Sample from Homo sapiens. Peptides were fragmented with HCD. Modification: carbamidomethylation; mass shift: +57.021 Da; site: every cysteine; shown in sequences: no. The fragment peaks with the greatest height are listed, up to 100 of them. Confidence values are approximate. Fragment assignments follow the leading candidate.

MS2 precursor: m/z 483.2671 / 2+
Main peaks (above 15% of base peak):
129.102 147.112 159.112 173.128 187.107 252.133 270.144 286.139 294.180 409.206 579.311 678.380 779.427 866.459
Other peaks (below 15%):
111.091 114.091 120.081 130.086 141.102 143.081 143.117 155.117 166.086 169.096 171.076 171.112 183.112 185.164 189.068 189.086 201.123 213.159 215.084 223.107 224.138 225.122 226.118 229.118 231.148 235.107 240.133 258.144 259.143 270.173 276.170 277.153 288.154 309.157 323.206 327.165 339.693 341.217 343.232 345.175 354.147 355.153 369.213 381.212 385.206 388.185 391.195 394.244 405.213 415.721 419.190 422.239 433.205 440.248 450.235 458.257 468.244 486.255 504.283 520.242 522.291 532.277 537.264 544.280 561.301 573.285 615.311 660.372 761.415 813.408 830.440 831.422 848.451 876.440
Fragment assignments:
120.081 → F immonium
129.102 → y1-H2O
130.086 → y1-NH3
143.117 → int. GI-CO
147.112 → y1
159.112 → a2
169.096 → b2-H2O
171.076 → int. ST-H2O
171.112 → int. GI
173.128 → int. TV-CO
183.112 → int. TV-H2O
187.107 → b2
189.086 → int. ST
201.123 → int. TV
229.118 → int. ID
240.133 → int. TVG-H2O
258.144 → int. TVG
270.144 → b3-H2O
276.170 → y2-H2O
277.153 → y2-NH3
286.139 → int. GID
288.154 → b3
294.180 → y2
339.693 → y6 2+
345.175 → int. STVG
369.213 → b4-H2O
381.212 → y7-H2O 2+
385.206 → int. VGID
391.195 → y3-H2O
409.206 → y3
433.205 → int. GIDF
504.283 → y4-H2O
522.291 → y4
561.301 → y5-H2O
579.311 → y5
660.372 → y6-H2O
678.380 → y6
761.415 → y7-H2O
779.427 → y7
848.451 → y8-H2O
866.459 → y8
Possible identities: {"VSTVGIDFK": "99%"}
Mods: none
Molecular formula: C44H72N10O14
Monoisotopic mass: 964.5229 Da
Precursor mass error: -3.4 ppm
Bond coverage: 8 of 8
Measured neutral mass: 964.520 Da
Stretches of unproven order: none